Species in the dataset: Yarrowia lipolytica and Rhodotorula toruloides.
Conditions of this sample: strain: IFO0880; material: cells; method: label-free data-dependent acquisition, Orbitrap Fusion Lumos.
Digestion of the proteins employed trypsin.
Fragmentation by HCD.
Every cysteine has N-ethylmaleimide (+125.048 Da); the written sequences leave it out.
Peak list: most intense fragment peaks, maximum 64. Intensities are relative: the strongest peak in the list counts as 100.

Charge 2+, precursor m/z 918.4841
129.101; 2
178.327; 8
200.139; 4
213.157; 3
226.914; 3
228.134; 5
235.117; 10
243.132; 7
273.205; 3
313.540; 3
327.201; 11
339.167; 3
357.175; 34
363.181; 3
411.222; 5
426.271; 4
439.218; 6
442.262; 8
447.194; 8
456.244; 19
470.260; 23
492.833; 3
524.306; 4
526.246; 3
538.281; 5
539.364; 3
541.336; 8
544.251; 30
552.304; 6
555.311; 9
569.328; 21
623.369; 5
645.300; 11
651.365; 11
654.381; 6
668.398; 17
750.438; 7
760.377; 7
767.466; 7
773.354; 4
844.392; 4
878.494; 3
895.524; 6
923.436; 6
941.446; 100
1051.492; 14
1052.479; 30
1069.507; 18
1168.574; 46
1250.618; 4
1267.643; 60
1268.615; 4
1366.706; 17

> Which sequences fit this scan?
IENLVVVQPAQTPHQY (secure)

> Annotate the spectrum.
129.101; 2 [none]
178.327; 8 [none]
200.139; 4 [internal NL-CO]
213.157; 3 [none]
226.914; 3 [none]
228.134; 5 [internal NL]
235.117; 10 [internal PH]
243.132; 7 [b2]
273.205; 3 [none]
313.540; 3 [none]
327.201; 11 [internal NLV]
339.167; 3 [b3-H2O]
357.175; 34 [b3]
363.181; 3 [none]
411.222; 5 [none]
426.271; 4 [internal NLVV]
439.218; 6 [none]
442.262; 8 [a4]
447.194; 8 [y3]
456.244; 19 [internal ENLV]
470.260; 23 [b4]
492.833; 3 [none]
524.306; 4 [none]
526.246; 3 [y9-H2O 2+]
538.281; 5 [none]
539.364; 3 [none]
541.336; 8 [a5]
544.251; 30 [y4]
552.304; 6 [b5-NH3]
555.311; 9 [none]
569.328; 21 [b5]
623.369; 5 [none]
645.300; 11 [y5]
651.365; 11 [b6-NH3]
654.381; 6 [none]
668.398; 17 [b6]
750.438; 7 [b7-NH3]
760.377; 7 [none]
767.466; 7 [b7]
773.354; 4 [y6]
844.392; 4 [y7]
878.494; 3 [b8-NH3]
895.524; 6 [b8]
923.436; 6 [y8-H2O]
941.446; 100 [y8]
1051.492; 14 [y9-H2O]
1052.479; 30 [y9-NH3]
1069.507; 18 [y9]
1168.574; 46 [y10]
1250.618; 4 [y11-NH3]
1267.643; 60 [y11]
1268.615; 4 [none]
1366.706; 17 [y12]